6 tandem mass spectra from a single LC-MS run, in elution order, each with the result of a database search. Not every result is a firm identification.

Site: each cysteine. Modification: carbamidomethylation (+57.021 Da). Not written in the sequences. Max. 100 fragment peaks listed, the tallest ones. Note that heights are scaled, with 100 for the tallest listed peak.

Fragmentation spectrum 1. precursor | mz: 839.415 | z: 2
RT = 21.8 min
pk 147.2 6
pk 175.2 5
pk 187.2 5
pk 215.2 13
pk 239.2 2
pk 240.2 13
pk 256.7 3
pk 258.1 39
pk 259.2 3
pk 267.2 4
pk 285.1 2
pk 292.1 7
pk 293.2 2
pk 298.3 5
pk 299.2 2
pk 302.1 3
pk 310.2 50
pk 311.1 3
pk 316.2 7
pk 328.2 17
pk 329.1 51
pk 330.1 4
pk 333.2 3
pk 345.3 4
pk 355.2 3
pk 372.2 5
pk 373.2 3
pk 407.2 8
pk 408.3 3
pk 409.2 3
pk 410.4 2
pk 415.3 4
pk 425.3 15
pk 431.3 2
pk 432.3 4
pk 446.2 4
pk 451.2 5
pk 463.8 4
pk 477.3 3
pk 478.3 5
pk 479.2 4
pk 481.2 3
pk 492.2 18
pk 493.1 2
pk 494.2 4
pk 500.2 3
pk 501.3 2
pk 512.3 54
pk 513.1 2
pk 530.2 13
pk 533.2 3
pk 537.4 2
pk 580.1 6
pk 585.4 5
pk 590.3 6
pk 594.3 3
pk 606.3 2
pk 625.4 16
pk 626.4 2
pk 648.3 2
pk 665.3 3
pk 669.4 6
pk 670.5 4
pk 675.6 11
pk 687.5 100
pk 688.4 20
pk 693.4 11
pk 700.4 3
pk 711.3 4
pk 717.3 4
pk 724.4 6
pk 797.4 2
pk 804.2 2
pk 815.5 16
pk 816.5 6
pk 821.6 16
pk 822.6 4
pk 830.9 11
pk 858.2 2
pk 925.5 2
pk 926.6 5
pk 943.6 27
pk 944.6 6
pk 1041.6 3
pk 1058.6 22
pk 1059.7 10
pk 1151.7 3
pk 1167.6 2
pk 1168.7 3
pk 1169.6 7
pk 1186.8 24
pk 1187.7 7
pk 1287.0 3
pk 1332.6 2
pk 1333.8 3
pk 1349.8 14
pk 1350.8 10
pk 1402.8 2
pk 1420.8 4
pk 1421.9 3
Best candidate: [Formyl]-TQAYQDQKPGTSGLR
Probability correct: 90%
Labelled peaks: 687.5 (y7); 329.1 (b3); 258.1 (b2); 943.6 (y9); 1186.8 (y11); 1058.6 (y10); 688.4 (y7 13C); 492.2 (b4); 328.2 (y3-NH3); 815.5 (y8); 1349.8 (y12); 530.2 (y10(2+)); 240.2 (b2-H2O); 675.6 (y12(2+)); 1059.7 (y10 13C); 1350.8 (y12 13C); 1187.7 (y11 13C); 1169.6 (y11-NH3); 669.4 (y7-H2O); 590.3 (y6); 944.6 (y9 13C); 816.5 (y8 13C); 926.6 (y9-NH3); 175.2 (y1); 432.3 (y4); 345.3 (y3); 1420.8 (y13); 415.3 (y4-NH3); 717.3 (b6-H2O); 1333.8 (b12); 1168.7 (y11-H2O); 1421.9 (y13 13C); 1041.6 (y10-NH3); 1402.8 (y13-H2O); 493.1 (b4 13C); 925.5 (y9-H2O); 1332.6 (y12-NH3)

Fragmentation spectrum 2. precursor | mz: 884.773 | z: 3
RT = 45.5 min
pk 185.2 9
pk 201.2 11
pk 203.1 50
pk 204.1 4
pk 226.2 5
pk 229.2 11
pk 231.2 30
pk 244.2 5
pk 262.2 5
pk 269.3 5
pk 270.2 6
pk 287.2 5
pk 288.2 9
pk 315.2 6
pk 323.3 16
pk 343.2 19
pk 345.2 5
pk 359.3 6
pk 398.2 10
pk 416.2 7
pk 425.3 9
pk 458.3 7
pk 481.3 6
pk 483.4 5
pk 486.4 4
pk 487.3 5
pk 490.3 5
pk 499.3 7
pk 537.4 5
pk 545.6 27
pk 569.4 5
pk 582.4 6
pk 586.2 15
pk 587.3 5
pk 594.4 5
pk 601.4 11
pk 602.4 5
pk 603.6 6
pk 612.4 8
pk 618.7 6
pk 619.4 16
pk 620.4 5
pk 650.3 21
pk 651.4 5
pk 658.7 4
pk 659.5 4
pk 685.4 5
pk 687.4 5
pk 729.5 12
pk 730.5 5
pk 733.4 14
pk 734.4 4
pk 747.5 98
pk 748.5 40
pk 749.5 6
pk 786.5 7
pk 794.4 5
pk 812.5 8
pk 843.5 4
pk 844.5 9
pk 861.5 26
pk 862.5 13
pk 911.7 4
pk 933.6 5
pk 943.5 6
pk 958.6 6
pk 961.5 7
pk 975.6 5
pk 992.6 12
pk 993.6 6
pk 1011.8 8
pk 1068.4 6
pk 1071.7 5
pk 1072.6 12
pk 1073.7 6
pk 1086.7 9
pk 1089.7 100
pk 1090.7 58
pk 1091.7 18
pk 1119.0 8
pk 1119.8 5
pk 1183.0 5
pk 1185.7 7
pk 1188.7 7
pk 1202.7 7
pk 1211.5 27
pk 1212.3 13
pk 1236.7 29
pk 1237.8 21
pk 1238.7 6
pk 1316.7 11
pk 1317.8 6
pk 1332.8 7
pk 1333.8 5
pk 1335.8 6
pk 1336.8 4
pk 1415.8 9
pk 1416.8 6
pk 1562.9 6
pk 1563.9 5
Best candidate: TEGGATLTVKDDQ[Deamidated]VFPMNPPKYDK
Probability correct: 50%
Other contenders: TEGGATLTVKDDQVFPMN[Deamidated]PPKYDK, probability 25%; TEGGATLTVKDDQVFPMNPPKYDK selected as M+1, probability 15%
Labelled peaks (first sequence): 1089.7 (y9); 747.5 (y6); 1090.7 (y9 13C); 203.1 (a2); 748.5 (y6 13C); 231.2 (b2); 1236.7 (y10); 545.6 (y9(2+)); 1211.5 (y22(2+)); 861.5 (y7); 650.3 (y5 or b13-H2O(2+)); 1237.8 (y10 13C); 862.5 (y7 13C); 992.6 (y8); 1072.6 (y9-NH3); 729.5 (y6-H2O); 398.2 (b5-H2O); 425.3 (y3); 288.2 (b3); 844.5 (y7-NH3); 612.4 (b7-H2O); 812.5 (b9-H2O); 499.3 (b6-H2O); 1188.7 (b12); 961.5 (y16(2+)); 416.2 (b5); 993.6 (y8 13C); 958.6 (b10); 270.2 (b3-H2O); 1335.8 (y11); 1071.7 (y9-H2O); 537.4 (b11(2+)); 262.2 (y2); 975.6 (y8-NH3); 345.2 (b4); 244.2 (y2-H2O); 1336.8 (y11 13C); 843.5 (y7-H2O)

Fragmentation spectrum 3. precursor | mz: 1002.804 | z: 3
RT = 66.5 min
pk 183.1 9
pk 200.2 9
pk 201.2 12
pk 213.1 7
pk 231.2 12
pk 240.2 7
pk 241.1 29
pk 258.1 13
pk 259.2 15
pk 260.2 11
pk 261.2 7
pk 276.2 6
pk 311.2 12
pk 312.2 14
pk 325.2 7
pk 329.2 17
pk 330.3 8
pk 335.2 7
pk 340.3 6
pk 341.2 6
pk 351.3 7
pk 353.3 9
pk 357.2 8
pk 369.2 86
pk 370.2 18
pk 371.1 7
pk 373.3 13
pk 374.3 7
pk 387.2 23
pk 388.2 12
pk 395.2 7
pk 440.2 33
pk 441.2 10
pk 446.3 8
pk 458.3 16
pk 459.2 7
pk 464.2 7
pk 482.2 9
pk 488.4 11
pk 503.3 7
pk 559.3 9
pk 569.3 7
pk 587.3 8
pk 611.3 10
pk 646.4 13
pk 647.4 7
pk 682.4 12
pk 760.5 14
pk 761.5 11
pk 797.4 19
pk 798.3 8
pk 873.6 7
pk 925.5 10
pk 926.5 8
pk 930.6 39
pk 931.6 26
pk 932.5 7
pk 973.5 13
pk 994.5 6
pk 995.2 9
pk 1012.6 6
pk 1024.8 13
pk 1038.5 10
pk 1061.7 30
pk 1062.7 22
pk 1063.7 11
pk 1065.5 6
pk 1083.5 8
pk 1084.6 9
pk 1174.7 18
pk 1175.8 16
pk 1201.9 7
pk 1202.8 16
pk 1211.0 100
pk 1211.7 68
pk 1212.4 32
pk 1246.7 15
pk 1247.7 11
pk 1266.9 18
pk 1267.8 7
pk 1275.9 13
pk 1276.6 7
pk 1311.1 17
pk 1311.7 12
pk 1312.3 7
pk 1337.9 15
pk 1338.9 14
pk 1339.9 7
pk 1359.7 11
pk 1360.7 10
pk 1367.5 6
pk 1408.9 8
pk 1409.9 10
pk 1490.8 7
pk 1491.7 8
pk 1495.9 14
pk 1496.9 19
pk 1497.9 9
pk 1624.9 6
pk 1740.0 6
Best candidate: EEQAEPD[Dehydrated]GTEEADKSAYLMGLNSADLLK
Probability correct: 30%
Other contenders: EEQAEPDGTEEAD[Dehydrated]KSAYLMGLNSADLLK, probability 25%; EEQAEPDGT[Dehydrated]EEADKSAYLMGLNSADLLK, probability 15%; EEQAEPDGTE[Dehydrated]EADKSAYLMGLNSADLLK, probability 5%; other, probability 25%
The doubt is over which residue is modified.
Labelled peaks (first sequence): 1211.0 (y23(2+)); 369.2 (b3-H2O); 930.6 (y9); 440.2 (b4-H2O); 1061.7 (y10); 241.1 (b2-H2O); 931.6 (y9 13C); 387.2 (b3); 1062.7 (y10 13C); 1174.7 (y11); 1311.1 (y25(2+)); 1175.8 (y11 13C); 458.3 (b4); 259.2 (b2); 1337.9 (y12); 1338.9 (y12 13C); 1495.9 (y14); 760.5 (y7); 973.5 (b18(2+)); 646.4 (y6); 373.3 (y3); 231.2 (a2); 488.4 (y4); 559.3 (y5 or a5); 1408.9 (y13); 587.3 (b5); 569.3 (b5-H2O); 873.6 (y8); 647.4 (y6 13C)

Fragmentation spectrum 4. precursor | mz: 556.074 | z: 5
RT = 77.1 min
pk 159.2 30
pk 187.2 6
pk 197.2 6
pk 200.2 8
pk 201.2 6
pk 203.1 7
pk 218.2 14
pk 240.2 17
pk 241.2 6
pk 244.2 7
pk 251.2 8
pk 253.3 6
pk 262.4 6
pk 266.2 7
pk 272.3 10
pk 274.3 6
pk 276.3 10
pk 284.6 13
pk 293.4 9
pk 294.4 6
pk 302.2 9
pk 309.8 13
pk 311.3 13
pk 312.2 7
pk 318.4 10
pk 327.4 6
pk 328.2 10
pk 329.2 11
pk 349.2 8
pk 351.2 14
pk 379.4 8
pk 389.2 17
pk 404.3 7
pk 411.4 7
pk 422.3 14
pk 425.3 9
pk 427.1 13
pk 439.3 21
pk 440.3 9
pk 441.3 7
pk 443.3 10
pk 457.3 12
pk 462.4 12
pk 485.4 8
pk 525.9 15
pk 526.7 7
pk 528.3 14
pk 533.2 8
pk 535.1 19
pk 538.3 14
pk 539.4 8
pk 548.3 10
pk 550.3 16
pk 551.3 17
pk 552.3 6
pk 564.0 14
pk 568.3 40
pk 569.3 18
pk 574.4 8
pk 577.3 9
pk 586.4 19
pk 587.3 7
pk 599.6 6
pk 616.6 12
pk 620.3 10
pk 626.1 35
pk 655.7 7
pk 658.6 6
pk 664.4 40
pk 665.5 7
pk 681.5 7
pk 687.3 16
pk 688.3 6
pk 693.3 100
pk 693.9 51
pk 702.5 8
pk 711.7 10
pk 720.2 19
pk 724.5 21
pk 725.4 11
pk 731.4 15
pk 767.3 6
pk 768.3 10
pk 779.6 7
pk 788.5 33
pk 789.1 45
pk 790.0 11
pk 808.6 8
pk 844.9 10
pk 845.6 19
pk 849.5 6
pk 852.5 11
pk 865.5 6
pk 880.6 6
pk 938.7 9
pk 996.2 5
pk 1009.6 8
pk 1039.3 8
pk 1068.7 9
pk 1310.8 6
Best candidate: EKAQELSDWIHQ[Deamidated]LESEKFDLMAK
Probability correct: 75%
Other contenders: EKAQELSDWIHQLESEKFDLMAK selected as M+1, probability 15%
The extra dalton could be deamidation or an isotope peak.
Labelled peaks (first sequence): 693.3 (y17(3+)); 789.1 (y13(2+)); 664.4 (y16(3+)); 568.3 (b5-H2O); 626.1 (y15(3+)); 159.2 (immonium W); 724.5 (y6); 439.3 (b4-H2O); 720.2 (y12(2+)); 586.4 (b5); 845.6 (y14(2+)); 240.2 (b2-H2O); 731.4 (y18(3+)); 218.2 (y2); 462.4 (y4); 457.3 (b4); 852.5 (y7); 329.2 (b3); 725.4 (y6 13C); 768.3 (b7-H2O or y19-H2O(3+)); 938.7 (y15(2+)); 1068.7 (y9); 577.3 (y5); 200.2 (y2-H2O); 349.2 (y3); 587.3 (b5 13C); 681.5 (b6-H2O); 1310.8 (y11); 996.2 (y16(2+))

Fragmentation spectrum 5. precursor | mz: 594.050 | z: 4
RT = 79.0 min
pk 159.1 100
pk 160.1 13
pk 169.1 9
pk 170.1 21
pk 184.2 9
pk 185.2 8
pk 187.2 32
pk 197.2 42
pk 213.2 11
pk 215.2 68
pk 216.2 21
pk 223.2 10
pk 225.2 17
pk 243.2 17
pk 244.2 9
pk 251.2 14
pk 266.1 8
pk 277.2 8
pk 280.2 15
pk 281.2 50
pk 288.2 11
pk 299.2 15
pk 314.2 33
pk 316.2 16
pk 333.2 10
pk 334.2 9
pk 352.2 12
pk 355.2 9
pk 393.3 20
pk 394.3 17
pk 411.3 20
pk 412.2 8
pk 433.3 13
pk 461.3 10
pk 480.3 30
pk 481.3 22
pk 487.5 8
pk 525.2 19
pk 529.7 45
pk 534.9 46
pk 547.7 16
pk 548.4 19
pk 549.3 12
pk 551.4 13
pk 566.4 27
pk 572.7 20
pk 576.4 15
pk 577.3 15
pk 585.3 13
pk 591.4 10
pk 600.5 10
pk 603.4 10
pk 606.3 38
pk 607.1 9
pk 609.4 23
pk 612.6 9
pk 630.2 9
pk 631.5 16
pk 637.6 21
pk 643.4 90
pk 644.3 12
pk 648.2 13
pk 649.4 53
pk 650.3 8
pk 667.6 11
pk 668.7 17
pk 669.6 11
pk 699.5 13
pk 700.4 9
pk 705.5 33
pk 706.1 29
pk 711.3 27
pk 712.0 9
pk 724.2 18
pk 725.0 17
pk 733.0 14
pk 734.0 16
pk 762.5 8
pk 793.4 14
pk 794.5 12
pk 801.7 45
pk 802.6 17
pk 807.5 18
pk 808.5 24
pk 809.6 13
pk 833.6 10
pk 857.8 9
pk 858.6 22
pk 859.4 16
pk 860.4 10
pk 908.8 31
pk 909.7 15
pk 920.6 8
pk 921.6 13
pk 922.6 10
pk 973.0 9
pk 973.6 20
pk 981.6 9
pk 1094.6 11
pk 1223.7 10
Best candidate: ELWETLHQLEID[Dehydrated]KFEFGEK
Probability correct: 75%
Other contenders: ELWETLHQLEIDKFE[Dehydrated]FGEK, probability 5%; other, probability 20%
The doubt is over which residue is modified.
Labelled peaks (first sequence): 159.1 (immonium W); 215.2 (a2); 649.4 (y16(3+)); 534.9 (y13(3+)); 801.7 (y13(2+)); 606.3 (y15(3+)); 908.8 (y15(2+)); 480.3 (y4); 609.4 (y5); 243.2 (b2); 316.2 (y3-NH3); 547.7 (y9(2+)); 733.0 (y12(2+)); 1094.6 (y9); 1223.7 (y10); 333.2 (y3); 973.0 (y16(2+)); 981.6 (y8); 612.6 (y10(2+))

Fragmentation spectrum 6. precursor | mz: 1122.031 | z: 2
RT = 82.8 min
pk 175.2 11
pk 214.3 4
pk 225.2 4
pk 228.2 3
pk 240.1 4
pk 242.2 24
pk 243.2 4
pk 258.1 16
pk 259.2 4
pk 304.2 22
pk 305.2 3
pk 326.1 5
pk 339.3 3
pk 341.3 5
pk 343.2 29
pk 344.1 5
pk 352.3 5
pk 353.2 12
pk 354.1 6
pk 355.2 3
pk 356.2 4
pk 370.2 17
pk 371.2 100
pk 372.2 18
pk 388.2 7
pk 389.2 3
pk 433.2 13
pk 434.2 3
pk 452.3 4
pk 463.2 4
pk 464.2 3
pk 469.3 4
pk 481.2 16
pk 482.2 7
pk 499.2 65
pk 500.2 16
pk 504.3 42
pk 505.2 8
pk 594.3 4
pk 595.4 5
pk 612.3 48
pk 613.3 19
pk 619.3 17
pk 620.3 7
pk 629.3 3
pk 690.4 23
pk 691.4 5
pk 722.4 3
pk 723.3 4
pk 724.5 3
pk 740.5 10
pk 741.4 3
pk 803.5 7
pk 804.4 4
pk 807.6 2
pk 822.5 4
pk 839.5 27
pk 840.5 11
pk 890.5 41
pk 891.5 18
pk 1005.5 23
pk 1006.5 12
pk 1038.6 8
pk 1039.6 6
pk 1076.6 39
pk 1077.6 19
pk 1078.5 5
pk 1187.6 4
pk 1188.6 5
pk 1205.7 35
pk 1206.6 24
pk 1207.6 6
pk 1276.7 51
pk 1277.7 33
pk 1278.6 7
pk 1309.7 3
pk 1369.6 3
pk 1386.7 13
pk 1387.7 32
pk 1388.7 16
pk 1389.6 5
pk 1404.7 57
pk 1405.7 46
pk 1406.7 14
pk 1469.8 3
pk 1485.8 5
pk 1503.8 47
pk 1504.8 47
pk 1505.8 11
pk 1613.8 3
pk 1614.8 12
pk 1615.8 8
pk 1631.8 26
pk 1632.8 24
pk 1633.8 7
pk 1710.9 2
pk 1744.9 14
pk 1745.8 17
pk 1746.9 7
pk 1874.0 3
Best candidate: [Formyl]-NDLQLQVQAEADSLADAEER
Probability correct: 60%
Other contenders: other, probability 40%
Labelled peaks: 371.2 (b3); 499.2 (b4); 1404.7 (y13); 1276.7 (y12); 612.3 (b5); 1503.8 (y14); 1504.8 (y14 13C); 1405.7 (y13 13C); 504.3 (y4); 890.5 (y8); 1076.6 (y10); 1205.7 (y11); 1277.7 (y12 13C); 1387.7 (y13-NH3); 343.2 (a3); 839.5 (b7); 1631.8 (y15); 1632.8 (y15 13C); 1206.6 (y11 13C); 690.4 (y6); 1005.5 (y9); 304.2 (y2); 613.3 (b5 13C); 1077.6 (y10 13C); 891.5 (y8 13C); 372.2 (b3 13C); 619.3 (y5); 1745.8 (y16 13C); 481.2 (b4-H2O); 1388.7 (y13-NH3 13C); 500.2 (b4 13C); 258.1 (b2); 1744.9 (y16); 1386.7 (y13-H2O); 433.2 (y3); 1006.5 (y9 13C); 1614.8 (y15-NH3); 353.2 (b3-H2O); 840.5 (b7 13C); 175.2 (y1); 740.5 (b6); 1615.8 (y15-NH3 13C); 505.2 (y4 13C); 1038.6 (b9); 803.5 (y7); 620.3 (y5 13C); 1039.6 (b9 13C); 691.4 (y6 13C); 1188.6 (y11-NH3); 595.4 (b5-NH3); 1485.8 (y14-H2O); 594.3 (b5-H2O); 1187.6 (y11-H2O); 723.3 (b6-NH3); 804.4 (y7 13C); 240.1 (b2-H2O); 822.5 (b7-NH3); 741.4 (b6 13C); 434.2 (y3 13C); 1613.8 (y15-H2O); 722.4 (b6-H2O)

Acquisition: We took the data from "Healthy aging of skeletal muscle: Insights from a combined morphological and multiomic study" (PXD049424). Sample from Homo sapiens. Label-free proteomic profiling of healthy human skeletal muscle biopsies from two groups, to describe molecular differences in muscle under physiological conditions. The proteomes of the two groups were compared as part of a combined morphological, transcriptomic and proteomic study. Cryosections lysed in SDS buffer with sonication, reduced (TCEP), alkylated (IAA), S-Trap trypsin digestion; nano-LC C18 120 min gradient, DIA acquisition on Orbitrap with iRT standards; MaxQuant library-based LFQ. Conditions of this sample: material: skeletal muscle biopsy; clinical group: healthy (no neuromuscular disorder); extract: whole tissue protein lysate, tryptic digest. The peptides come from proteins digested with trypsin. For these measurements the instrument was Orbitrap Fusion Lumos and fragmentation was done by HCD. Fragment tolerance: 0.5 m/z.